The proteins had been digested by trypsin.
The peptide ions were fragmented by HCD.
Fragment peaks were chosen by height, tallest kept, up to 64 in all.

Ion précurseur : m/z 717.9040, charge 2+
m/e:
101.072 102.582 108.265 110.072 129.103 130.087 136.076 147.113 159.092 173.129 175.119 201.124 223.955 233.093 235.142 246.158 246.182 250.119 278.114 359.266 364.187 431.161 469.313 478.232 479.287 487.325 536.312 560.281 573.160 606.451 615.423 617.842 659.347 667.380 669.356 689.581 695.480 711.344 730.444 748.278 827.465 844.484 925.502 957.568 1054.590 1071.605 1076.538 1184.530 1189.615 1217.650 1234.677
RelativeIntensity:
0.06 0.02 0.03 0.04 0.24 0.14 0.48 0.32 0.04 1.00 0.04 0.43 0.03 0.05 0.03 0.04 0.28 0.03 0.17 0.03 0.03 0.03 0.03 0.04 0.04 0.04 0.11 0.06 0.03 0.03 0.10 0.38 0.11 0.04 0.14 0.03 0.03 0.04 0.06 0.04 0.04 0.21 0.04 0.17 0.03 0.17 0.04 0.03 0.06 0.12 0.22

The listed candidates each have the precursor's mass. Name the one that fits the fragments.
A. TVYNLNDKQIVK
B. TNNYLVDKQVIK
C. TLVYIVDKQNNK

A

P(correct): 0.99
Labelled peaks: 101.07 (Q immonium); 129.10 (y1-H2O); 130.09 (y1-NH3); 136.08 (Y immonium); 147.11 (y1); 173.13 (a2); 201.12 (b2); 246.18 (y2); 250.12 (internal-YN-CO); 278.11 (internal-YN); 359.27 (y3); 364.19 (b3); 469.31 (y4-H2O); 478.23 (b4); 479.29 (y8 2+); 487.33 (y4); 536.31 (y9 2+); 615.42 (y5); 617.84 (y10 2+); 667.38 (y11 2+); 730.44 (y6); 827.47 (y7-NH3); 844.48 (y7); 957.57 (y8); 1054.59 (y9-NH3); 1071.61 (y9); 1076.54 (b9); 1189.62 (b10); 1217.65 (y10-NH3); 1234.68 (y10)